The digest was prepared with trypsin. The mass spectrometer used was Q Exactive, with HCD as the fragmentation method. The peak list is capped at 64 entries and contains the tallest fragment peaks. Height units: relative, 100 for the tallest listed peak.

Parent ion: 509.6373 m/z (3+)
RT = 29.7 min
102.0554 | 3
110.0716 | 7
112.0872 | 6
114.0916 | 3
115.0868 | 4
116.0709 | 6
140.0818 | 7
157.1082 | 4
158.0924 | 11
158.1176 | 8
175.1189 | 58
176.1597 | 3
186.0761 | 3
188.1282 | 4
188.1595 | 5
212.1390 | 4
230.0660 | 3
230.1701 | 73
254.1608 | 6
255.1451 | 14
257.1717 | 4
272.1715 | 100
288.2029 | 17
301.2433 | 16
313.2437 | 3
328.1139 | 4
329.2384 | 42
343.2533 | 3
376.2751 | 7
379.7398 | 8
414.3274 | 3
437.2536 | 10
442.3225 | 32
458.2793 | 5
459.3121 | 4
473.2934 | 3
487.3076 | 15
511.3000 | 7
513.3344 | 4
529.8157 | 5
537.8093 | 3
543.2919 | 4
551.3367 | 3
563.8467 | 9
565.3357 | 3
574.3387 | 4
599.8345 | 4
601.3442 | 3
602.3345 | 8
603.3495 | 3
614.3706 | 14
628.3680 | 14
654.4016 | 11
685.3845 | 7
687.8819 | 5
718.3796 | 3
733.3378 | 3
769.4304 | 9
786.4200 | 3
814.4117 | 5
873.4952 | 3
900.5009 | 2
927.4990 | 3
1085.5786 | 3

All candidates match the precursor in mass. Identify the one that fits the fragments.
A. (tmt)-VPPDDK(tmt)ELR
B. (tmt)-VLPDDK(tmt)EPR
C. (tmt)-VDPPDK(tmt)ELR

Option: B; peptide: (tmt)-VLPDDK(tmt)EPR. Count of matched b and y ions: 4 for A, 14 for B and 4 for C.

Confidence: 99%
What each peak is:
* 102.0554 = imm. E
* 112.0872 = imm. R-NH3
* 157.1082 = y(1)-H2O
* 158.0924 = y(1)-NH3
* 175.1189 = y(1)
* 230.1701 = whole tag
* 254.1608 = y(2)-H2O
* 255.1451 = y(2)-NH3
* 272.1715 = y(2)
* 301.2433 = a(1)
* 328.1139 = PDD internal
* 329.2384 = b(1)
* 379.7398 = y(4)²⁺
* 414.3274 = a(2)
* 437.2536 = y(5)²⁺
* 442.3225 = b(2)
* 459.3121 = K(tmt)E-CO internal
* 473.2934 = DK(tmt) internal
* 487.3076 = K(tmt)E internal
* 543.2919 = y(7)²⁺
* 563.8467 = b(6)²⁺
* 599.8345 = y(8)²⁺
* 602.3345 = DK(tmt)E internal
* 628.3680 = b(7)²⁺
* 654.4016 = b(4)
* 769.4304 = b(5)
* 814.4117 = PDDK(tmt)E internal
* 873.4952 = y(5)
* 1085.5786 = y(7)